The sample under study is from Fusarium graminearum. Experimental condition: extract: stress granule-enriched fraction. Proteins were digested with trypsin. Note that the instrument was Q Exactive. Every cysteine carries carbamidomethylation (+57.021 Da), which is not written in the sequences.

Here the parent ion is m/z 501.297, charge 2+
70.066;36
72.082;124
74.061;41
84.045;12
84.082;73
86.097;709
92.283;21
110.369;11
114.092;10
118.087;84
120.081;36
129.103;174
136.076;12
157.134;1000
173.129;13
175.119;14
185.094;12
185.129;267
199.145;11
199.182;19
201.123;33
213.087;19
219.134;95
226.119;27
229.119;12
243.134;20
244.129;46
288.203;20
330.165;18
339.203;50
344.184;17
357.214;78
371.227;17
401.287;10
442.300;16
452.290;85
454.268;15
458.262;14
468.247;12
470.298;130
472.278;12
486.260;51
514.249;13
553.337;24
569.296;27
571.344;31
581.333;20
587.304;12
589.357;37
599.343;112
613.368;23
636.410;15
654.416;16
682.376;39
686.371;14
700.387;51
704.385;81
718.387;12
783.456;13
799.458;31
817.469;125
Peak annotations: 118.09 = y1+ +V; 219.13 = y2+ +T; 589.36 = y5+ +KLE; 704.39 = y6+ +D; 817.47 = y7+ +L; 185.13 = b2+ +AI; 654.42 = b6+; 783.46 = b7+ +E; 201.12 = y2-H2O+; 330.17 = y3-H2O+; 571.34 = y5-H2O+; 686.37 = y6-H2O+; 344.18 = y6-NH3++; 799.46 = y7-H2O+; 636.41 = b6-H2O+; 157.13 = a2+; 229.12 = int. LD; 243.13 = int. LE; 244.13 = int. DK; 357.21 = int. LDK; 371.23 = int. KLE; 470.30 = int. ILDK; 472.28 = int. KLET; 486.26 = int. DKLE; 72.08 = V immonium; 74.06 = T immonium; 84.05 = E-H2O immonium; 84.08 = K-NH3 immonium; 86.10 = L/I immonium
Match: AILDKLETV
Match probability: 0.99
Modifications: none; Formula: C45H80N10O15; Matched intensity: 77%; Backbone bonds with an ion: 6 of 8; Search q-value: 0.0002; Observed mass: 1000.579 Da; Order not shown by the fragments: A1-I2, K5-L6